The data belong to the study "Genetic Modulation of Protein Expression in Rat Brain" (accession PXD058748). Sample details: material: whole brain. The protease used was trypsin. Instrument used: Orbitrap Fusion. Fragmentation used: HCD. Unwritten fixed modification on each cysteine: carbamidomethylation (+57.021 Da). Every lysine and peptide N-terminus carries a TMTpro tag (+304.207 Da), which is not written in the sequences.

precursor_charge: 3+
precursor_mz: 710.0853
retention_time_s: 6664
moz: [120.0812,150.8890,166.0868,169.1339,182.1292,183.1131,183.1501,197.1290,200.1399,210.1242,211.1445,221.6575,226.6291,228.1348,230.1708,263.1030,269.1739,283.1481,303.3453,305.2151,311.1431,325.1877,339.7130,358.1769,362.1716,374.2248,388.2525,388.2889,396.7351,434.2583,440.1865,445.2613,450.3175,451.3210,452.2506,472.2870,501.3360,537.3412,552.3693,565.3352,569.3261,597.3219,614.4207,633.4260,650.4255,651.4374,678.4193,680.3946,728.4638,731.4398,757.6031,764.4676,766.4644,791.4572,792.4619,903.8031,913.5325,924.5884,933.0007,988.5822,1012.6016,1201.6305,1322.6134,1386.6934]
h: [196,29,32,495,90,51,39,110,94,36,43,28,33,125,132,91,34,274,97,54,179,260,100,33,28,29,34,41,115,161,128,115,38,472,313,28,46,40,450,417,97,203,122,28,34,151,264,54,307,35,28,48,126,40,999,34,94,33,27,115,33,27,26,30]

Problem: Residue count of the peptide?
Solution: Its length is 13 residues.

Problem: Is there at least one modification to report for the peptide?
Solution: Yes, as follows: oxidation on M1.

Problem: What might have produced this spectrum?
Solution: M(+15.99)LLNPVQVFDVTK
Probability: 99%

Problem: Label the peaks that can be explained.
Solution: 120.0812: immonium F, 169.1339: int. PV-CO, 197.1290: int. PV, 200.1399: int. LN-CO, 228.1348: int. LN, 263.1030: int. FD, 305.2151: tag ion, 325.1877: int. LNP, 362.1716: int. VFD, 451.3210: y1, 452.2506: b1, 501.3360: b2-CH4SO, 537.3412: a2, 552.3693: y2, 565.3352: b2, 614.4207: b3-CH4SO, 633.4260: y3-H2O, 650.4255: a3, 651.4374: y3, 678.4193: b3, 728.4638: b4-CH4SO, 764.4676: a4, 766.4644: y4, 792.4619: b4, 913.5325: y5, 924.5884: b6-CH4SO, 988.5822: b6, 1012.6016: y6

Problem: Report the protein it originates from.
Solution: Diacylglycerol kinase (Dgke, A0A096UWG9), residues 240 to 252 (shared; other genes: 1).

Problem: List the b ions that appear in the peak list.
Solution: b1, b2, b3, b4 and b6.